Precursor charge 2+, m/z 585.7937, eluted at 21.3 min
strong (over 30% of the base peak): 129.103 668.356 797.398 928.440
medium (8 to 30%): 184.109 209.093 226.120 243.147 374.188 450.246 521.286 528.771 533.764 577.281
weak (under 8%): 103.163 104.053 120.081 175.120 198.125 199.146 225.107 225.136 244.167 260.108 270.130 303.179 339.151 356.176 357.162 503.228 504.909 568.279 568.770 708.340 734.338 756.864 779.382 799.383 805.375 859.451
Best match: NKMEFAFAGR
Match probability: 99%
Also possible: none close
Modifications: none
Monoisotopic mass: 1169.5652 Da
Mass error: +6.6 ppm
Bond coverage: 8 of 9
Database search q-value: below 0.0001
Protein: 23S rRNA (Uracil(1939)-C(5))-methyltransferase RlmD (C3Y92_16570, A0A4P6HTI2)
Protein positions: 129-138
Precursor neutral mass: 1169.573 Da
What each peak is: 175.120 is y1, 303.179 is y3, 450.246 is y4, 521.286 is y5, 668.356 is y6, 797.398 is y7, 928.440 is y8, 528.771 is y9²⁺, 243.147 is b2, 374.188 is b3, 503.228 is b4, 779.382 is y7-H2O, 225.136 is b2-H2O, 226.120 is b2-NH3, 356.176 is b3-H2O, 357.162 is b3-NH3, 577.281 is precursor-NH3²⁺, 104.053 is immonium M, 120.081 is immonium F

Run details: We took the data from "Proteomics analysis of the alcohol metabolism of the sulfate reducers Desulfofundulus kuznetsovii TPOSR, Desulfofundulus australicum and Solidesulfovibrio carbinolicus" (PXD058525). Recorded for this sample: material: cells; genotype: wild type; treatment: electron donor: ethanol; dose: 20 mM; medium: sulfate basal medium with cobalt and vitamin B12; time: mid-exponential phase. Protease for the digest: trypsin. Recorded with HCD fragmentation (instrument: Orbitrap Exploris 480).